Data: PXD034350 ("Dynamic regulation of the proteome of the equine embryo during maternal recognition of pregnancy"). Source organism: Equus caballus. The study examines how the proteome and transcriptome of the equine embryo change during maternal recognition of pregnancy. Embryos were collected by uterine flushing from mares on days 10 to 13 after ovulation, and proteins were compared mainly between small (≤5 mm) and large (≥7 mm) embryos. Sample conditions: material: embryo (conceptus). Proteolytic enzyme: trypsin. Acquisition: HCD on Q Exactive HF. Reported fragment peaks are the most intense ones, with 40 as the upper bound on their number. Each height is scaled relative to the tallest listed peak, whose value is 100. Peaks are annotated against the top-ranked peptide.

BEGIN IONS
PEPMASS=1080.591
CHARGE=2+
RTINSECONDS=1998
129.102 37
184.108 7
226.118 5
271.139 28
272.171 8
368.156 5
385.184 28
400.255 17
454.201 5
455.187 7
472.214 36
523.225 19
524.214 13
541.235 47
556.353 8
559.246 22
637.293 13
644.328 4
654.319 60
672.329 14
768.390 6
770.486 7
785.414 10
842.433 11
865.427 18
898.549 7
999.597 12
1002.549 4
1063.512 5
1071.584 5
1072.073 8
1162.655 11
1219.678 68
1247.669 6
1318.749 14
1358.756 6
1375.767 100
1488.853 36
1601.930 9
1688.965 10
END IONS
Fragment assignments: 1375.767 = y13; 1219.678 = y11; 654.319 = b6-H2O; 541.235 = b5-H2O; 129.102 = a1; 472.214 = b4; 1488.853 = y14; 385.184 = b3; 271.139 = b2; 559.246 = b5; 400.255 = y4; 672.329 = b6; 1318.749 = y12; 999.597 = y9; 842.433 = b8; 1162.655 = y10; 785.414 = b7; 1688.965 = y16; 1601.930 = y15; 1072.073 = precursor-NH3^2; 556.353 = y5; 455.187 = b4-NH3; 898.549 = y8; 770.486 = y7; 768.390 = b7-NH3; 454.201 = b4-H2O; 1071.584 = precursor-H2O^2; 368.156 = b3-NH3; 1002.549 = y19^2
Match: [+57.0215]-VNNSSLIGVGYTQTLRPGVK (90%)
Mods: carbamidomethylation on the N-terminus | Calculated mass: 2159.1699 Da | Bonds covered: 15 of 19 | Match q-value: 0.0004 | Measured neutral mass: 2159.167 Da | Order taken from the database: T14-L15, P17-K20